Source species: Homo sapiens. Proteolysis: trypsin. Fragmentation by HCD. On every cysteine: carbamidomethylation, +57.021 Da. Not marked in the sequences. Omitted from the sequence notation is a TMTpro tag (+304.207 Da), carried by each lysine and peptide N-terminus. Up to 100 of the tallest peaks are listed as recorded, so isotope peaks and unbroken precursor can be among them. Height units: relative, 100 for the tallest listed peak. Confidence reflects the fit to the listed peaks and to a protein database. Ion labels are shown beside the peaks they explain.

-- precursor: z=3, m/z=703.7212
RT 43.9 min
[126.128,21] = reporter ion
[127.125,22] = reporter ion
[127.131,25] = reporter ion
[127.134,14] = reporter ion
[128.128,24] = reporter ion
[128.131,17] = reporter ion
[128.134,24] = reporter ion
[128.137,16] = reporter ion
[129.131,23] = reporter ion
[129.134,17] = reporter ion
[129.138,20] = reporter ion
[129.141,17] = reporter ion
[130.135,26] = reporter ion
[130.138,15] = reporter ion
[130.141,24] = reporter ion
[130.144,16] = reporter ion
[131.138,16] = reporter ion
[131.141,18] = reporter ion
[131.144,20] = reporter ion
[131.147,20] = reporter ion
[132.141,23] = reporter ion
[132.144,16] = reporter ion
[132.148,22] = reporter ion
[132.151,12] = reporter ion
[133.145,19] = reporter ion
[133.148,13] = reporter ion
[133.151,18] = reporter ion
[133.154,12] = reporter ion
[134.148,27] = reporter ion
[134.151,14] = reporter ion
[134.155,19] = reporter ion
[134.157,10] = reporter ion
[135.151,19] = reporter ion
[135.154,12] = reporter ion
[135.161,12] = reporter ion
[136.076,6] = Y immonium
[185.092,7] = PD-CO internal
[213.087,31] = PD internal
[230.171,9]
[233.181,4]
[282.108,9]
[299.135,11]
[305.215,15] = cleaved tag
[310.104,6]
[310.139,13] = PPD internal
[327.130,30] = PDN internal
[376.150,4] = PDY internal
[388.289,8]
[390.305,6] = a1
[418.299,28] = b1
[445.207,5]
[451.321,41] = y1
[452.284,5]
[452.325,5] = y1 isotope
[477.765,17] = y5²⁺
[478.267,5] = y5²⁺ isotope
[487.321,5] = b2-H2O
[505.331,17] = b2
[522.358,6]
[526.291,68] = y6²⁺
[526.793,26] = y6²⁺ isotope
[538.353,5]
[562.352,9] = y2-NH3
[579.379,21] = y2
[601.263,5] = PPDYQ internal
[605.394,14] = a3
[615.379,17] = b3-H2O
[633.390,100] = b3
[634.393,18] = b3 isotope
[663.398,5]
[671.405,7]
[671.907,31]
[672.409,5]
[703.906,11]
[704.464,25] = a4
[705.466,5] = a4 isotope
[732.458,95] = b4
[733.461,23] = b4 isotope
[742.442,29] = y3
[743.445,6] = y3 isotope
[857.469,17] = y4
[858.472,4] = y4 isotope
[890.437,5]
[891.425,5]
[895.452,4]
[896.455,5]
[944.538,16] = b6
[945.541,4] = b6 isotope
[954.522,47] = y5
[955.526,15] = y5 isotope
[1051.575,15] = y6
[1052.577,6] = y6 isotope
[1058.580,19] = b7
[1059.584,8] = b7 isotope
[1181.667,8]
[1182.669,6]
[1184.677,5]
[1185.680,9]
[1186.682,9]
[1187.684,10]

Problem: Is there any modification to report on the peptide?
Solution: Negative.

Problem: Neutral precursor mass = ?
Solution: In daltons, 2108.142, from (m/z − 1.00728) × 3.

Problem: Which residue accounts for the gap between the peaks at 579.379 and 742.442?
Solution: The residue matching the gap of 163.063 is tyrosine (Y), residue mass 163.063.

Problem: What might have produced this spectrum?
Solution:
1) LSQVPDNPPDYQK: 99%